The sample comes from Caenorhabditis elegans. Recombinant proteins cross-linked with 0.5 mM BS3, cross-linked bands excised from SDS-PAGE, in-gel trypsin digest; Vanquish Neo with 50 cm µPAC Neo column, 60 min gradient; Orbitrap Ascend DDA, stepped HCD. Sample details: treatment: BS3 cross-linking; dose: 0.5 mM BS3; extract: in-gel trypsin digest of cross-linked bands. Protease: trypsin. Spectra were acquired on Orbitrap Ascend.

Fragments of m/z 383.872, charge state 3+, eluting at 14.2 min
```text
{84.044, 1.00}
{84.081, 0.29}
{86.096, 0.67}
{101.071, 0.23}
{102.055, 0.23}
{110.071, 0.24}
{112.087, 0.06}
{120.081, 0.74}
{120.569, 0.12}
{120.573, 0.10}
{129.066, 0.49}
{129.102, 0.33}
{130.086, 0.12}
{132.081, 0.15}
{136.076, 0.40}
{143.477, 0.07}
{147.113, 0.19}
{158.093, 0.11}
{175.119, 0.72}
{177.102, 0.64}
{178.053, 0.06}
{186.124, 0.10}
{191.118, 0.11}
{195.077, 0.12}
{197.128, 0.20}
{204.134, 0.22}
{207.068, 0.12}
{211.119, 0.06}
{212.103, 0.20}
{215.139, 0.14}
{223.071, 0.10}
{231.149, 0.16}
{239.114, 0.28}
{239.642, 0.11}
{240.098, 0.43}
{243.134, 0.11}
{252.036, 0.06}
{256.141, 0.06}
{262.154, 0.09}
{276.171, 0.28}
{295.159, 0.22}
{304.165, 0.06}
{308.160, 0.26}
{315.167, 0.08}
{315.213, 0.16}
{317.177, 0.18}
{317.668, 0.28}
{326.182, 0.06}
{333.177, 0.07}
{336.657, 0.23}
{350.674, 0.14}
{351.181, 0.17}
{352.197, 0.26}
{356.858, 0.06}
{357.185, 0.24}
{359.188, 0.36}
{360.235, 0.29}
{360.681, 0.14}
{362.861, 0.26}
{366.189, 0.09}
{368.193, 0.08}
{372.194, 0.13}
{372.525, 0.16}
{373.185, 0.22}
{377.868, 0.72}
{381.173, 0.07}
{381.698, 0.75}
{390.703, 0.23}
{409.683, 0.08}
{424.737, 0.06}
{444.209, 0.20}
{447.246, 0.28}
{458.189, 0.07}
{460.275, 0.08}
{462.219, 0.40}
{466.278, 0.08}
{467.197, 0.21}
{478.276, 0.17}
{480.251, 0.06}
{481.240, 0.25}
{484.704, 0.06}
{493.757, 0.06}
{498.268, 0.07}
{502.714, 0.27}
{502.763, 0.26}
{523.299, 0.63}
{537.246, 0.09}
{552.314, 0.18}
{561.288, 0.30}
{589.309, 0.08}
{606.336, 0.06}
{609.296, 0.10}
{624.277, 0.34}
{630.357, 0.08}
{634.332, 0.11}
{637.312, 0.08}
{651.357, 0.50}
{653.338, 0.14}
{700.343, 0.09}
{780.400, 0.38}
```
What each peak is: 84.04 [imm(E-H2O)], 86.10 [imm(L/I)], 101.07 [a1], 102.06 [imm(E)], 112.09 [imm(R-NH3)], 136.08 [imm(Y)], 158.09 [y1-NH3], 175.12 [y1], 239.11 [b2-H2O], 240.10 [b2-NH3], 262.15 [y3++], 317.67 [y4-NH3++], 326.18 [y4++], 352.20 [b3-H2O], 360.24 [y2], 377.87 [precursor-H2O+++], 381.70 [y5-H2O++], 390.70 [y5++], 447.25 [y6++], 481.24 [b4-H2O], 502.76 [y7-NH3++], 523.30 [y3], 609.30 [b5-H2O], 634.33 [y4-NH3], 651.36 [y4], 780.40 [y5]
ID: QQIEQYK(+57.02)R (fairly confident)
Formula: C49H80N16O16
Theoretical neutral mass: 1148.5938 Da
Share of listed intensity explained: 43%
Observed mass: 1148.594 Da
Order not shown by the fragments: none